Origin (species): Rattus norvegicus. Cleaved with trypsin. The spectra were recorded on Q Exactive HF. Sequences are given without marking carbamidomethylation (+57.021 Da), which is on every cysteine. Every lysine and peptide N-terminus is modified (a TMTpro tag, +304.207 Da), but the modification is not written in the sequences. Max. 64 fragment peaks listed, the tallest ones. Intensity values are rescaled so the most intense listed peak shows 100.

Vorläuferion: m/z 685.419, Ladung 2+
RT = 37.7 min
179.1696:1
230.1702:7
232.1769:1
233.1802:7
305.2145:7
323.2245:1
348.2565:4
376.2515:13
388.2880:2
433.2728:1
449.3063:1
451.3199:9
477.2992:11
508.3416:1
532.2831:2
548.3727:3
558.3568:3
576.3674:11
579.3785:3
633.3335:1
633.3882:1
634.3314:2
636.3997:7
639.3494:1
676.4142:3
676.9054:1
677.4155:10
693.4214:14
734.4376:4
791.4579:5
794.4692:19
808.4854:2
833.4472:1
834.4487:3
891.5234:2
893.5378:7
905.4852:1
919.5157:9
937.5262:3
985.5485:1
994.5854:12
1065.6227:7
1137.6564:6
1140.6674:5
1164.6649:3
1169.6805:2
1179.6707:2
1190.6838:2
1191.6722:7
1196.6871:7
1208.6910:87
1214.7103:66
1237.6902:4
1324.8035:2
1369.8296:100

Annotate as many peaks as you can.
305.2145 tag ion; 348.2565 a1; 376.2515 b1; 449.3063 a2; 451.3199 y1; 477.2992 b2; 548.3727 a3; 558.3568 b3-H2O; 576.3674 b3; 579.3785 y2; 636.3997 y3; 676.4142 precursor-H2O^2; 676.9054 precursor-NH3^2; 677.4155 b4; 693.4214 y4; 734.4376 b5; 791.4579 b6; 794.4692 y5; 891.5234 a7; 893.5378 y6; 919.5157 b7; 994.5854 y7; 1369.8296 precursor

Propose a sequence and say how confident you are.
ATVTGGQK
Chance of being right: 0.99
Competing matches: n/a

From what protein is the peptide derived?
Myelin proteolipid protein (Plp1, P60203), residues 115 to 122 (not unique: other genes encoding it, 3).

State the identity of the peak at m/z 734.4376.
At m/z 734.4376 the ion is b5, which denotes the first 5 residues (ATVTG), charge 1+.

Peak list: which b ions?
b1, b2, b3, b4, b5, b6 and b7.

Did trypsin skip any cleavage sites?
No missed cleavages.